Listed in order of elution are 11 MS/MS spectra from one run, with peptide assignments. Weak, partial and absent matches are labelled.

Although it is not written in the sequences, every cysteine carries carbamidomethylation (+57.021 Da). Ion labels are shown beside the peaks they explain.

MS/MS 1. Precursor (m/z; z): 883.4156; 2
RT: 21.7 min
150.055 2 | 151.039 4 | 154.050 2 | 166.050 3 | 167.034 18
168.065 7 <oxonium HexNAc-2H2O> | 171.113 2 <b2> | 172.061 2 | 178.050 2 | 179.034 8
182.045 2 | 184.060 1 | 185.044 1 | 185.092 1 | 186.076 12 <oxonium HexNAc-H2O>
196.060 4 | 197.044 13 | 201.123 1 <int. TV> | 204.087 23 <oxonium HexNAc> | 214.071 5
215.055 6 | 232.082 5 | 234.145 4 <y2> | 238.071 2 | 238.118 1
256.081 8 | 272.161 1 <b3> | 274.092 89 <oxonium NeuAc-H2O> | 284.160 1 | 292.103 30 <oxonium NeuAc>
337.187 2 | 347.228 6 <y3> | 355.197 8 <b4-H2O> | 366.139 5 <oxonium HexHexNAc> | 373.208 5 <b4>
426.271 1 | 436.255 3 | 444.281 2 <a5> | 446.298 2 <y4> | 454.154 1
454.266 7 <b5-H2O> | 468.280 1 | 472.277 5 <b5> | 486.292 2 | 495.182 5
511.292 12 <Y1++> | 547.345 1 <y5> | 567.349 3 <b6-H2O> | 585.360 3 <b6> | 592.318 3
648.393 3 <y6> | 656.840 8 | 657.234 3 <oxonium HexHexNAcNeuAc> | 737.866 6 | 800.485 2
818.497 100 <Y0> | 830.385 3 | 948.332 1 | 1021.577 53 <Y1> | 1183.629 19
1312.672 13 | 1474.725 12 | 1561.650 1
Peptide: VATTVISK with O-linked sugar of composition HexNAc1Hex1NeuAc2 (+947.323 Da); the site is not settled (0.90)

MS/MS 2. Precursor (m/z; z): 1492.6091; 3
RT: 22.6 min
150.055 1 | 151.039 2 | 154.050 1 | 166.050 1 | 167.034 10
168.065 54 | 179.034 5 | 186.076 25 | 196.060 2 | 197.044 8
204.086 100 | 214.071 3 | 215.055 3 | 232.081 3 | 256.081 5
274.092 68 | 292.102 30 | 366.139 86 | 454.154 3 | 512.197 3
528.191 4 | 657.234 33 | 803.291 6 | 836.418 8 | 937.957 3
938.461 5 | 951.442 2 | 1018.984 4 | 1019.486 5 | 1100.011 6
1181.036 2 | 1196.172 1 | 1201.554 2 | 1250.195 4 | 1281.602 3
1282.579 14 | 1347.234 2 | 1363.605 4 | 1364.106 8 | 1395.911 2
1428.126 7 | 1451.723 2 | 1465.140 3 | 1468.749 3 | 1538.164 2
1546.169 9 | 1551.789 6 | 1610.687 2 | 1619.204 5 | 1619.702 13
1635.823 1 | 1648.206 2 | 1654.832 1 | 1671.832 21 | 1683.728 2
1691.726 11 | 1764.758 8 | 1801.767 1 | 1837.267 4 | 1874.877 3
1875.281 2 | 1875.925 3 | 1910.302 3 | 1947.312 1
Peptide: no reliable match

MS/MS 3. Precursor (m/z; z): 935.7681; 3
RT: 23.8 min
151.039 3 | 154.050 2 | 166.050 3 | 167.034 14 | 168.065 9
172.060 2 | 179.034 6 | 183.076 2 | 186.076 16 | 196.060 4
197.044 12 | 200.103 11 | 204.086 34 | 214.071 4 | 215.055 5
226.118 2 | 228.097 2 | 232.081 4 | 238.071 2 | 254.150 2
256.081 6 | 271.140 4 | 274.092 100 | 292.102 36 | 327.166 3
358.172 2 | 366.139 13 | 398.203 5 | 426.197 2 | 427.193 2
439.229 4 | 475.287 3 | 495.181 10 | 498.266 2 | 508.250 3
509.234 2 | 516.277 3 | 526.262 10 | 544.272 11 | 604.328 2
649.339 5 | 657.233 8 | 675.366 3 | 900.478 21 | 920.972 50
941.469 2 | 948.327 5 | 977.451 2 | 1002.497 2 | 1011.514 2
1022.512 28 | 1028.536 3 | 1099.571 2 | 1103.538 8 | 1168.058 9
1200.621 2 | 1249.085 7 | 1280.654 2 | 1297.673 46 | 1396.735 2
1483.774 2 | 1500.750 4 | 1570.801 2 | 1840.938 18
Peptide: no reliable match

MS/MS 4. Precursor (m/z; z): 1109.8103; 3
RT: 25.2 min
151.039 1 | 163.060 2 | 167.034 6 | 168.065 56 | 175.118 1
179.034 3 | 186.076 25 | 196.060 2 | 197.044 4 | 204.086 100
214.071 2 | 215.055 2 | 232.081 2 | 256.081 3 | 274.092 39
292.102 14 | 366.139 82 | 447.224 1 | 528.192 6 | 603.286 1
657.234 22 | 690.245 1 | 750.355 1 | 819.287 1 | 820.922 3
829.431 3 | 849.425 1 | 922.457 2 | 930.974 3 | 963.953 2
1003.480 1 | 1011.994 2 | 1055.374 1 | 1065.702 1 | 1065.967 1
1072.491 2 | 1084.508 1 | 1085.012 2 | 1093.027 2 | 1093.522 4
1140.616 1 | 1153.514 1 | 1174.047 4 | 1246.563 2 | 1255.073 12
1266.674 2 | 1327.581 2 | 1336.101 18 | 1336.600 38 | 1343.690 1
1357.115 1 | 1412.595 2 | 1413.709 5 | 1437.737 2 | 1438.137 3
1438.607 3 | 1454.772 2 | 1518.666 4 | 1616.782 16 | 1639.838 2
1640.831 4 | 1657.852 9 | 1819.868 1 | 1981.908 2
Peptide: none found

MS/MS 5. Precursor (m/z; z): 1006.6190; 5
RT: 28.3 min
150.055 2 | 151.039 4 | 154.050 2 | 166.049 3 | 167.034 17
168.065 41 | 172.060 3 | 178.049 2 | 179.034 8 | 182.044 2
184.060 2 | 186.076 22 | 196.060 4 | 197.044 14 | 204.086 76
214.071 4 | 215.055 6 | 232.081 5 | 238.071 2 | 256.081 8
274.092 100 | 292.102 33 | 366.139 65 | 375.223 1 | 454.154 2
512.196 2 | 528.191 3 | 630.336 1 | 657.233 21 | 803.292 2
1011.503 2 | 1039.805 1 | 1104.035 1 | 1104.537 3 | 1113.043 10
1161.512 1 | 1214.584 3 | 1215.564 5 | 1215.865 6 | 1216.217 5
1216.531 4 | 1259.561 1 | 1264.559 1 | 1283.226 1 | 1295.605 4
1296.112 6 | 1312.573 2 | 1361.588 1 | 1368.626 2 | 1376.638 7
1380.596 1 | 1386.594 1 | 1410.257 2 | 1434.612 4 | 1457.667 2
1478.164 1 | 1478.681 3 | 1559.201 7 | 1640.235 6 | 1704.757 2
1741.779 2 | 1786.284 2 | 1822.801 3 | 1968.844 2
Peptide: no reliable match

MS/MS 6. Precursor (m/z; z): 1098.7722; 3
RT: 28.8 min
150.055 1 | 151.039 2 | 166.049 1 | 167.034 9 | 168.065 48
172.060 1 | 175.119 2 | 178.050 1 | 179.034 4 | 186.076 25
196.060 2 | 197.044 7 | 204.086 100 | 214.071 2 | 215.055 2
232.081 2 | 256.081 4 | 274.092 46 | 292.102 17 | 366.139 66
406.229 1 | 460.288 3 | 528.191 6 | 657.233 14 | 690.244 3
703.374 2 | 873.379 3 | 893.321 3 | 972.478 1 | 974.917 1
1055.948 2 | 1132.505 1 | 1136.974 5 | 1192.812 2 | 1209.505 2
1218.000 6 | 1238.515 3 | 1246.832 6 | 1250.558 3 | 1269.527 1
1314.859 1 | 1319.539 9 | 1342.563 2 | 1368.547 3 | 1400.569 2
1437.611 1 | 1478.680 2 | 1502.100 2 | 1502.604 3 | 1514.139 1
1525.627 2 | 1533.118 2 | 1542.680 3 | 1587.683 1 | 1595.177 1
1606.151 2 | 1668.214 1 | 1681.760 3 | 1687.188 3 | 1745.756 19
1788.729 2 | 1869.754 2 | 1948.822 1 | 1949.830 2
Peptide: no reliable match

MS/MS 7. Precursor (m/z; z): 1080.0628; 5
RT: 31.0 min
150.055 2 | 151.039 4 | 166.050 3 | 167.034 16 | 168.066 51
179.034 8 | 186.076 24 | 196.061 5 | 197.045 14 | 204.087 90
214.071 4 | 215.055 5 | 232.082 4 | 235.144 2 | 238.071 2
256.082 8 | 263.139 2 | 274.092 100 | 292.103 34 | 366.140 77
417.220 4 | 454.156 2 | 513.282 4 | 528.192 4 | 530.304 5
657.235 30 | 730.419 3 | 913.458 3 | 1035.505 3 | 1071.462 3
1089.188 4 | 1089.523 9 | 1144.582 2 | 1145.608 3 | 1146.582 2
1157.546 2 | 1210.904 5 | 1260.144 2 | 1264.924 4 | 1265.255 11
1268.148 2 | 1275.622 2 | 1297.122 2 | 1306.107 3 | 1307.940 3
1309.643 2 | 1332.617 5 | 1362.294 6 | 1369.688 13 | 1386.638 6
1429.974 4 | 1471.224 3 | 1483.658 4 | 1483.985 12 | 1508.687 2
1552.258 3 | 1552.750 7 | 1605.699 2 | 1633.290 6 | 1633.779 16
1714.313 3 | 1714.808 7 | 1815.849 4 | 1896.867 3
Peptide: unidentified

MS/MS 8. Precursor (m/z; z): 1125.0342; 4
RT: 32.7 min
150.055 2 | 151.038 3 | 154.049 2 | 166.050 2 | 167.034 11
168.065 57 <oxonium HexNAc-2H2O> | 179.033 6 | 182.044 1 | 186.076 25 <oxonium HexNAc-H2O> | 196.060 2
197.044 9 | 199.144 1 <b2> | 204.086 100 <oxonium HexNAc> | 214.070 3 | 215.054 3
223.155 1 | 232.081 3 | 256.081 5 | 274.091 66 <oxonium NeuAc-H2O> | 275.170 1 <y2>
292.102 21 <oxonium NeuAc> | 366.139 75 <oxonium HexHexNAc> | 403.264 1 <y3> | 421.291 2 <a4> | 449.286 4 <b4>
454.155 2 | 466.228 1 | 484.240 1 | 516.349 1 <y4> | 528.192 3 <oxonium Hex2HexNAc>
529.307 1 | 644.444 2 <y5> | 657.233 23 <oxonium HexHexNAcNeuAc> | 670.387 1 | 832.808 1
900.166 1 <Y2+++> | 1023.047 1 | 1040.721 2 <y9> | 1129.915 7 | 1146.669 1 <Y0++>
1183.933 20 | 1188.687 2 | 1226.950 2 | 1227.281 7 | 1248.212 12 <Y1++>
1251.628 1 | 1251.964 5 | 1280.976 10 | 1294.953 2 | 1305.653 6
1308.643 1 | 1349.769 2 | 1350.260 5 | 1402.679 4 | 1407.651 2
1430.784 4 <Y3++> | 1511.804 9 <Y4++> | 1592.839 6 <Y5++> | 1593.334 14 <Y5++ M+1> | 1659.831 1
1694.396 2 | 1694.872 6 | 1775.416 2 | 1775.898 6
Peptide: VVLHPN[Glycan:HexNAc4Hex5NeuAc2]YSQVDIGLIKLKQK (0.90)

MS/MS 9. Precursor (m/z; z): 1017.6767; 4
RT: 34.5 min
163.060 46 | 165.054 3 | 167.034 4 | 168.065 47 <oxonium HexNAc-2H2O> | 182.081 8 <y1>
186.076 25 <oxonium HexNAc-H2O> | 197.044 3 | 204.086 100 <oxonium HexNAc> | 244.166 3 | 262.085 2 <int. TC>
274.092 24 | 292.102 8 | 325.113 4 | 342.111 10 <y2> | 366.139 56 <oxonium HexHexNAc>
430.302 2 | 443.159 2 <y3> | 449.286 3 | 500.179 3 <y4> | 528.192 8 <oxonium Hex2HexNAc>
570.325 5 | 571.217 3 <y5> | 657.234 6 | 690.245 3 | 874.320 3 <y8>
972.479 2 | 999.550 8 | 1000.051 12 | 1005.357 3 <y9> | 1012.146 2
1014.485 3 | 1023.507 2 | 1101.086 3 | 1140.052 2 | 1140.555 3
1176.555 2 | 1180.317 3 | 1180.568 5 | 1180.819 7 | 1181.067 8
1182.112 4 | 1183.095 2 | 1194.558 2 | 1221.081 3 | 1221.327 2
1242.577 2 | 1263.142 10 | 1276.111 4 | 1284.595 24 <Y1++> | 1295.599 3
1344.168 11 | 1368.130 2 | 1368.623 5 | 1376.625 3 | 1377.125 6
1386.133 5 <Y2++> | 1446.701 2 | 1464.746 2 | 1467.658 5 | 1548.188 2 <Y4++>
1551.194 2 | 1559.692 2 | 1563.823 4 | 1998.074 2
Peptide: STGKPTLYNVSLVMSDTAGTCY with an N-glycan of about 1703 Da, composition not settled (0.90)

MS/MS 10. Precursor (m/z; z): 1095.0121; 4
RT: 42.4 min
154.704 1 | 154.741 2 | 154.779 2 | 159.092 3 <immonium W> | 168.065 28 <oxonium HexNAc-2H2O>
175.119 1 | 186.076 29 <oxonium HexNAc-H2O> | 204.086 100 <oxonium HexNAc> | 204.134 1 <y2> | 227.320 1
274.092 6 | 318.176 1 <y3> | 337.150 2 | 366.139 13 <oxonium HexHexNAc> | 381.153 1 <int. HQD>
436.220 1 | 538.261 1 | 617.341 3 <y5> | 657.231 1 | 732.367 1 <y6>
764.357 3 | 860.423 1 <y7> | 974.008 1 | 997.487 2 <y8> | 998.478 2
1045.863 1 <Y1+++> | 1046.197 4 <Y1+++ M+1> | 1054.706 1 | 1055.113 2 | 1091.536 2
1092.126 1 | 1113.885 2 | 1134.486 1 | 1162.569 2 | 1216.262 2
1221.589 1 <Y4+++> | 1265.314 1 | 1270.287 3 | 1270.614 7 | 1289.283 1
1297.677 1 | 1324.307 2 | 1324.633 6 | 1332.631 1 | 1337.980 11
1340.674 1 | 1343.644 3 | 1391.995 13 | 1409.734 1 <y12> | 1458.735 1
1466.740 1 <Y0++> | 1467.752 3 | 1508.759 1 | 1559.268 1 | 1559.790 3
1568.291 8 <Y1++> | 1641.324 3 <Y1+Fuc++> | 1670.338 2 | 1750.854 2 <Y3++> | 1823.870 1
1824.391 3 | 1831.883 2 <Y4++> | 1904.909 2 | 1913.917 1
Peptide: EEQFN[Glycan:HexNAc4Hex3Fuc1]STFRVVSVLTVVHQDWLNGK (0.90)

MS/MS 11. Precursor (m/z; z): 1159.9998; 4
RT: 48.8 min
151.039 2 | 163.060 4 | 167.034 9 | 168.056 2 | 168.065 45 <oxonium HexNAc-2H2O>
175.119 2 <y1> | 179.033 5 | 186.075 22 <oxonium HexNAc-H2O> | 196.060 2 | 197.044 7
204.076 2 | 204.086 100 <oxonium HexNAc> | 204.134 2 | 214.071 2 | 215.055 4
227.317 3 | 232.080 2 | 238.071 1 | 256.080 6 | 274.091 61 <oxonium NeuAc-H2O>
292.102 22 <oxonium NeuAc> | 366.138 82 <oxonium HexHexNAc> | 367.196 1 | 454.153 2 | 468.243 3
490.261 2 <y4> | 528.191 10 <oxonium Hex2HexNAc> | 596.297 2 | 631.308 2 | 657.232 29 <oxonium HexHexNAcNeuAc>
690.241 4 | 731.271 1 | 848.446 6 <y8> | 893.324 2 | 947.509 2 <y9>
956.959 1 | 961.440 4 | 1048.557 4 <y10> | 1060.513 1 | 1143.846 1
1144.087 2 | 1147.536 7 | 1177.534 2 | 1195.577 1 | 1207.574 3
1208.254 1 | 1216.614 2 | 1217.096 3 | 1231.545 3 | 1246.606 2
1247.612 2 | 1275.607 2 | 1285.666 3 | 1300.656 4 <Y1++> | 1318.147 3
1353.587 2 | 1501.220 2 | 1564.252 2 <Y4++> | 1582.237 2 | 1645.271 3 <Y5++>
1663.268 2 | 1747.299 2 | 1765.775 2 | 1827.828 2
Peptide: GCVLLSYLNETVTVSASLESVR plus an N-glycan near 2238 Da; its composition is open, taking the precursor as the M+2 isotope peak (0.90)

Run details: The sample: material: plasma. The protein sample was treated with trypsin for digestion. Ion dissociation was performed by HCD.